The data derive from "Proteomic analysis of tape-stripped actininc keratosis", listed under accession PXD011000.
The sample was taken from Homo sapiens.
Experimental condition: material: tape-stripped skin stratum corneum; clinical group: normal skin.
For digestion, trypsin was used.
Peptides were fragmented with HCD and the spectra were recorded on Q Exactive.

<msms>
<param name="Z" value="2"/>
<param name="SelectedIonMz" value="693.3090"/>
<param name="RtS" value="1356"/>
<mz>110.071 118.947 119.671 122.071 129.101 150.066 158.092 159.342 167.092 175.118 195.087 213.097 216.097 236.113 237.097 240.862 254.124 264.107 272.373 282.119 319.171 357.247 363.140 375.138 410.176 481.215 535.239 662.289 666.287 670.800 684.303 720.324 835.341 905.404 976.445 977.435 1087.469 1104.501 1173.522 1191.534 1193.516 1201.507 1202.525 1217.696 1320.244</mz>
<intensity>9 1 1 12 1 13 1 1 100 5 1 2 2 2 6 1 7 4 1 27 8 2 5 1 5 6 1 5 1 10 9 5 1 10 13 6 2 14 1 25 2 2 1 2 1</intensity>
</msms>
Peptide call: H(cam)SQAGQGQSEGSR (prob. 65%); else (cam)-HSQAGQGQSEGSR (prob. 25%)
The site of the modification is ambiguous.
Taxon: Homo sapiens | Neutral mass: 1384.603 Da
Peak assignments for the leading candidate:
167.092 a1
282.119 b2
1191.534 y12
1104.501 y11
976.445 y10
905.404 y9
110.071 Imm-H
684.303 precursor-H2O++
319.171 y3
254.124 a2
481.215 b4
175.118 y1
720.324 y7
410.176 b3
264.107 b2-H2O
1087.469 y11-NH3
216.097 int. SQ
1173.522 y12-H2O
535.239 y5
666.287 b6
158.092 y1-NH3